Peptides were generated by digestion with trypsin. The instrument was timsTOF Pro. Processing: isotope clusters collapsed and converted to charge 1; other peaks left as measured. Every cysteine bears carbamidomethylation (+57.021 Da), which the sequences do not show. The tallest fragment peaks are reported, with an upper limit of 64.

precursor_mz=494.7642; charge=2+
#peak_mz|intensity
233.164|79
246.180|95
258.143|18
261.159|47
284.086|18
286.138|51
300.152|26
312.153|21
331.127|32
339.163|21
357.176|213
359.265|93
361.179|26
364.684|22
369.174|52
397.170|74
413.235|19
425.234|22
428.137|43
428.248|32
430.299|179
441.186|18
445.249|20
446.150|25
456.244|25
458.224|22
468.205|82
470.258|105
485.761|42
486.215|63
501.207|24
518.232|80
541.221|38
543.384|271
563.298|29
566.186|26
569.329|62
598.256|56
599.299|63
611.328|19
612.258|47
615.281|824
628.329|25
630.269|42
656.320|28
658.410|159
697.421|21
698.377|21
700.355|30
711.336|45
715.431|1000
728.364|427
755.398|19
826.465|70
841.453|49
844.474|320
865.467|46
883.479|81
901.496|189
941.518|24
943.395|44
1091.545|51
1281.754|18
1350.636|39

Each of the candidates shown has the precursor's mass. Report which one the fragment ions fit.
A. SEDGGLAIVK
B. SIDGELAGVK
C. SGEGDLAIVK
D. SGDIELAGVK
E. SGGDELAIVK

Answer: C
How many b and y ions match? 7 for A, 2 for B, 10 for C, 3 for D and 8 for E.

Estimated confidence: very likely
Fragment assignments: 246.18: y2, 286.14: internal-GDL, 300.15: internal-DLA, 357.18: internal-GDLA, 359.27: y3, 413.24: internal-DLAI, 428.14: b5-H2O, 430.30: y4, 446.15: b5, 485.76: precursor-H2O++, 541.22: b6-H2O, 543.38: y5, 612.26: b7-H2O, 630.27: b7, 658.41: y6, 697.42: y7-H2O, 715.43: y7, 826.47: y8-H2O, 844.47: y8, 883.48: y9-H2O, 901.50: y9